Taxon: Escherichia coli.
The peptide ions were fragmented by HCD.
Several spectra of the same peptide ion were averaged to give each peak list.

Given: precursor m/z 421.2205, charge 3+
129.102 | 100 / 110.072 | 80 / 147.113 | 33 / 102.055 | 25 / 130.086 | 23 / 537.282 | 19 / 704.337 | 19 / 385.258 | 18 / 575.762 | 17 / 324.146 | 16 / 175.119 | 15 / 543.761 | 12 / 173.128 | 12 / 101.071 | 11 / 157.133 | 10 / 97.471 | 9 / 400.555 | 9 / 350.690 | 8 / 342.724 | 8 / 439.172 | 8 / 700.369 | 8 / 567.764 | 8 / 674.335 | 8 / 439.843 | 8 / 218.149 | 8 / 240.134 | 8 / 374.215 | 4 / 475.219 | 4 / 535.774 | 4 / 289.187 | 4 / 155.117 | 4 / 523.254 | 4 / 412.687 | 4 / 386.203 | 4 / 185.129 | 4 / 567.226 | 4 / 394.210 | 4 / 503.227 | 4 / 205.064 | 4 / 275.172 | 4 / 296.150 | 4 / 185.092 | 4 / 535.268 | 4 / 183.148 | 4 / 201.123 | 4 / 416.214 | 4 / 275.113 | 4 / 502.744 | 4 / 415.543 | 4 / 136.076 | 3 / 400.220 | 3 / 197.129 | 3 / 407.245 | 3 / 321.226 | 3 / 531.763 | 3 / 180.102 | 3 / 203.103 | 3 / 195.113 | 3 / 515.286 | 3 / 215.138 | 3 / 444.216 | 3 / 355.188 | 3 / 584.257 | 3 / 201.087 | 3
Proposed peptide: KAIM(+15.99)QHYQAR
Confidence in the match: 0.99
Modified residues: oxidation on M4 | Chemical formula: C54H88N18O15S | Cleavages seen: 6 of 9 | Source protein: Glutamate-pyruvate aminotransferase AlaA (alaA, P0A959) | Protein's organism: Escherichia coli | Order not shown by the fragments: K1-A2, M4-Q5, Q8-A9
Interpreted peaks:
  101.07 Imm-Q
  110.07 Imm-H
  136.08 Imm-Y
  175.12 y1
  374.22 y3
  415.54 p-NH3^3
  475.22 y7^2
  523.25 y8-NH3^2
  531.76 y8^2
  535.27 b9-H2O^2
  535.77 b9-H2O^2 iso1
  537.28 y4
  674.34 y5